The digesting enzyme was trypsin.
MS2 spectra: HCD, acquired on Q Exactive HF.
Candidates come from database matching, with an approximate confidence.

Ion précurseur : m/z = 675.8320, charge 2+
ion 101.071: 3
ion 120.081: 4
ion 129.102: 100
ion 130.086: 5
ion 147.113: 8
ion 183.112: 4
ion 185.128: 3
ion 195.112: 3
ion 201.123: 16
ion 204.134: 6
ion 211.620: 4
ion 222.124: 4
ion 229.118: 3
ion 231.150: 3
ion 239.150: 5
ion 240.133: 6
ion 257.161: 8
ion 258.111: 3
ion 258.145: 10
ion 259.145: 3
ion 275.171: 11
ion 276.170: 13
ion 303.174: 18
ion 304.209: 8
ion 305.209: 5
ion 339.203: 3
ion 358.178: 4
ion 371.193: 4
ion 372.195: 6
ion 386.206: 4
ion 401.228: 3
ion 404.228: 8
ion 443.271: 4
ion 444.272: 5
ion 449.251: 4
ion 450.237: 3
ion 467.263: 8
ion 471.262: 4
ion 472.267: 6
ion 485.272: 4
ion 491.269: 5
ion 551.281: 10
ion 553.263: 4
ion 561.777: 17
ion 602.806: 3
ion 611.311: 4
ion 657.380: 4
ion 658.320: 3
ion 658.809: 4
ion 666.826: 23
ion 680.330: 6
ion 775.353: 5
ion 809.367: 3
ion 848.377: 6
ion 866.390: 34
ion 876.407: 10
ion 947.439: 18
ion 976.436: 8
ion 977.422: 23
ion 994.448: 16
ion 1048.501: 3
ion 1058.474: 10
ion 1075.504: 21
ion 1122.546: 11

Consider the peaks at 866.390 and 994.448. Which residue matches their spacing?
The distance between the peaks is 128.058, which fits the residue mass of glutamine (Q), 128.059.

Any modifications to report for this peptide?
No reportable modification.

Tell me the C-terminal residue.
K, lysine.

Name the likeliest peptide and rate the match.
EVKQGEEFEQK (very strong)

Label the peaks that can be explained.
101.071 = imm. Q | 120.081 = imm. F | 129.102 = y1-18 | 130.086 = y1-17 | 147.113 = y1 | 201.123 = a2 | 229.118 = b2 | 257.161 = y2-18 | 258.111 = EQ internal | 258.145 = y2-17 | 275.171 = y2 | 339.203 = b3-18 | 386.206 = y3-18 | 467.263 = b4-18 | 485.272 = b4 | 551.281 = y4 | 553.263 = y9-17^2 | 561.777 = y9^2 | 611.311 = y10^2 | 666.826 = precursor-18^2 | 680.330 = y5 | 809.367 = y6 | 848.377 = y7-18 | 866.390 = y7 | 947.439 = b8 | 976.436 = y8-18 | 977.422 = y8-17 | 994.448 = y8 | 1058.474 = b9-18 | 1122.546 = y9
Likely interfering peptide: FKQATVEEDQR, 2+, precursor 675.84. Ions: 276.170 = b2 | 404.228 = b3 | 775.353 = y6 | 876.407 = y7 | 1048.501 = b9 | 1075.504 = y9